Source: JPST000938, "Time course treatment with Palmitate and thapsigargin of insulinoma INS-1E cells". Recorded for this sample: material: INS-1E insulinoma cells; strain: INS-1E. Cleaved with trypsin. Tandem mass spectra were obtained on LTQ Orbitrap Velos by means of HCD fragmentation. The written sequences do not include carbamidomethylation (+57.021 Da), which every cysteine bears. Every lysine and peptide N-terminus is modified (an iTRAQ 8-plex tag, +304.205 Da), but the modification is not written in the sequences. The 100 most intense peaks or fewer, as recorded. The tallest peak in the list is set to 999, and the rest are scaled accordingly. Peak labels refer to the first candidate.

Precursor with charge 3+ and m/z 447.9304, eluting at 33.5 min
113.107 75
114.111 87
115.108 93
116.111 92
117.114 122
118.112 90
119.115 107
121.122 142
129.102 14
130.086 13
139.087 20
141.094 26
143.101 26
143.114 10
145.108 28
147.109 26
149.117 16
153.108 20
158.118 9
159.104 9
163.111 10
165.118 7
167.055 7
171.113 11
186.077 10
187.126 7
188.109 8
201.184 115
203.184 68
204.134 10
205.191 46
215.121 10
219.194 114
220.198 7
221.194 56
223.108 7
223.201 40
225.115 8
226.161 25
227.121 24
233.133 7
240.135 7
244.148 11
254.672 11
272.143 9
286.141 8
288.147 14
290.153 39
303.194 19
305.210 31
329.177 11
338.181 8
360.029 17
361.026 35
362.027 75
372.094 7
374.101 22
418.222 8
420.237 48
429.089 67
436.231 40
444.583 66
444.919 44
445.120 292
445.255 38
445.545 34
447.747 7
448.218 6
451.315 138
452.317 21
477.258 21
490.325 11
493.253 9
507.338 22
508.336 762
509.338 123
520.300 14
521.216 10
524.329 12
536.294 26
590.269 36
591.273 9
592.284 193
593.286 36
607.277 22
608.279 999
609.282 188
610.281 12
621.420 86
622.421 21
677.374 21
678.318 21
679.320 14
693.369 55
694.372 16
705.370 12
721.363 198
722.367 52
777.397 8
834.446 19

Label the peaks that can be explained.
y1: 451.315
y1^2: 226.161
y2: 508.336
y2^2: 254.672
y3: 621.420
b4: 721.363
b5: 834.446
y2-18: 490.325
a4: 693.369
intact tag: 305.210
reporter: 113.107
reporter: 114.111
reporter: 115.108
reporter: 116.111
reporter: 117.114
reporter: 118.112
reporter: 119.115
reporter: 121.122
y1+i: 452.317
y2+i: 509.338
y3+i: 622.421
a4+i: 694.372
b4+i: 722.367

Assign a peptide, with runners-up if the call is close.
GEETIGK - 95%

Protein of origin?
Isoform 3 of SH3 domain-containing kinase-binding protein 1 (Sh3kbp1, Q925Q9-3, Rattus norvegicus), residues 2 to 8.

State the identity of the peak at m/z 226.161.
The m/z 226.161 peak is y1^2, meaning the last residue (K), charge 2+.

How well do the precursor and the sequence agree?
The m/z should be 447.9326 in theory, so the error is -5.0 ppm.